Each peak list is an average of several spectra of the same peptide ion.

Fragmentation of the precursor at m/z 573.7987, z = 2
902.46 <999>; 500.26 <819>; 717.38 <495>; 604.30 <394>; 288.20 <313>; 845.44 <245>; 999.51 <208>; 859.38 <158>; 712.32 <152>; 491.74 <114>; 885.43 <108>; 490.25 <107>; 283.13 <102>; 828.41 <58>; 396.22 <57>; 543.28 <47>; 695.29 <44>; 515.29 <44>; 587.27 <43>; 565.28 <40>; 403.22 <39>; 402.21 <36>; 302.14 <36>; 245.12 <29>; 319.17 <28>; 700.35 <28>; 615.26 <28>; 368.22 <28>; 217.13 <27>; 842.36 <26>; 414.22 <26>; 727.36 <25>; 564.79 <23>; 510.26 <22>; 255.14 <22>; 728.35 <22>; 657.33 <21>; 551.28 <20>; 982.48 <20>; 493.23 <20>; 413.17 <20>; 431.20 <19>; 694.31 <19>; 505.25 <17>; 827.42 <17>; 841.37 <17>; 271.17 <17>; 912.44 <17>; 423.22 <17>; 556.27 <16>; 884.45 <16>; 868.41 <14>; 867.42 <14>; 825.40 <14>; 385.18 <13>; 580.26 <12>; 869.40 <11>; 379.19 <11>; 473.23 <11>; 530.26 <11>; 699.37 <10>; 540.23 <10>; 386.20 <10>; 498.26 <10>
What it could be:
1. FPGQLNSDLR (80%)
2. FPGQLNSN[Deamidated]LR (10%)
Ion assignments for the first candidate:
217.13: a2
245.12: b2
271.17: y2-NH3
283.13: internal PGQ
288.20: y2
302.14: b3
386.20: y3-NH3
396.22: internal PGQL
403.22: y3
413.17: b4-NH3
414.22: y7-H2O^2+
423.22: y7^2+
473.23: y4-NH3
490.25: y4
491.74: y9-NH3^2+
500.26: y9^2+
510.26: internal PGQLN
515.29: a5
543.28: b5
564.79: p-H2O^2+
565.28: p-NH3^2+
587.27: y5-NH3
604.30: y5
657.33: b6
699.37: y6-H2O
700.35: y6-NH3
717.38: y6
827.42: y7-H2O
828.41: y7-NH3
841.37: b8-H2O
842.36: b8-NH3
845.44: y7
859.38: b8
884.45: y8-H2O
885.43: y8-NH3
902.46: y8
982.48: y9-NH3
999.51: y9

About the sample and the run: The sample derives from Zea mays. Frag. method: CID.